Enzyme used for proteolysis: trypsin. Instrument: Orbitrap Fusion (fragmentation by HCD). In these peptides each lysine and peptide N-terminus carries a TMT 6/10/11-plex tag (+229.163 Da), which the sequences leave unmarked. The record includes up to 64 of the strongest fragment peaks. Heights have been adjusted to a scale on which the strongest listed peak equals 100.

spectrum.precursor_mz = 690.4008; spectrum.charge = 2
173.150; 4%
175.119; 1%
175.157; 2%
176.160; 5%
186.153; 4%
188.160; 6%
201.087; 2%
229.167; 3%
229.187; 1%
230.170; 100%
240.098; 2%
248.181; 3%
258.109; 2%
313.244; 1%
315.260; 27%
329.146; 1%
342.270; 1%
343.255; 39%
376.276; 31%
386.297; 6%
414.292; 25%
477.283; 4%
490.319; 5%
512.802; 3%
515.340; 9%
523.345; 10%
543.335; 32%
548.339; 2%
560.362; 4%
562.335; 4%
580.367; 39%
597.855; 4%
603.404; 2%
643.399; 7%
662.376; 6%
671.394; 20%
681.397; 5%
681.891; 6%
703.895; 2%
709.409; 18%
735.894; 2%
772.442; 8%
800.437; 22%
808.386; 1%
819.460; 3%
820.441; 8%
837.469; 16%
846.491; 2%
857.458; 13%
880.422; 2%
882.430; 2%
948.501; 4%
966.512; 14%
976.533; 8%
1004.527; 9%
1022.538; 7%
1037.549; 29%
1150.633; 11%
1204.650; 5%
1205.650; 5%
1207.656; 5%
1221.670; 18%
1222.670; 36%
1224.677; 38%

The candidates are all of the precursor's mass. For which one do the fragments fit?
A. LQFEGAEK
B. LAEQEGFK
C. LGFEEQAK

Answer: B, LAEQEGFK.

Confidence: secure
Labelled peaks:
- 201.087: int(AE)
- 230.170: intact tag
- 240.098: int(EQ-H2O)
- 258.109: int(EQ)
- 315.260: a1
- 329.146: int(AEQ)
- 343.255: b1
- 376.276: y1
- 386.297: a2
- 414.292: b2
- 515.340: a3
- 523.345: y2
- 543.335: b3
- 580.367: y3
- 643.399: a4
- 671.394: b4
- 681.397: prec-H2O++
- 681.891: prec-NH3++
- 709.409: y4
- 772.442: a5
- 800.437: b5
- 819.460: y5-H2O
- 820.441: y5-NH3
- 837.469: y5
- 857.458: b6
- 948.501: y6-H2O
- 966.512: y6
- 976.533: a7
- 1004.527: b7
- 1037.549: y7